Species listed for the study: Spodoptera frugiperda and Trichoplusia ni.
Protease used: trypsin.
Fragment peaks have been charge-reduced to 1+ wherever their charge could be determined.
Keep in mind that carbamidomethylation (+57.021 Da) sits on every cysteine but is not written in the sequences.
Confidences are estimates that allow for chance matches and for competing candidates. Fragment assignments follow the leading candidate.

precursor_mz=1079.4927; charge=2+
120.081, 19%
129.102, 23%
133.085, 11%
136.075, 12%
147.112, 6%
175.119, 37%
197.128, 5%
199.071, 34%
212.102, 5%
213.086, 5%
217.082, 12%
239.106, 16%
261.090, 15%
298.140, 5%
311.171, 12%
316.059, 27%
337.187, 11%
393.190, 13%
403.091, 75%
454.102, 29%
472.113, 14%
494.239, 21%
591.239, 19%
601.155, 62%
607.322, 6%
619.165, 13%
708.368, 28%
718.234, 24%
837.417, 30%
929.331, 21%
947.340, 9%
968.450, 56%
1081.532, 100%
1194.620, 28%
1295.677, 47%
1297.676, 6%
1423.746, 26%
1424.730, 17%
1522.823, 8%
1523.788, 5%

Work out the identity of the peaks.
175.119 → y1
393.190 → y3
494.239 → y4
607.322 → y5
708.368 → y6
837.417 → y7
968.450 → y8
1081.532 → y9
1194.620 → y10
1295.677 → y11
1423.746 → y12
947.340 → b9-NH3
199.071 → SE-H2O internal
217.082 → SE internal
261.090 → ME internal

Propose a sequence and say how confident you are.
CGDSSEVQTILMETLTSMR
Reliability: 99%

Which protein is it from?
Delta-aminolevulinic acid dehydratase (LOC118262986, A0A2H1WWZ8, Spodoptera frugiperda), residues 293 to 311.

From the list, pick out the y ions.
y1, y3, y4, y5, y6, y7, y8, y9, y10, y11 and y12.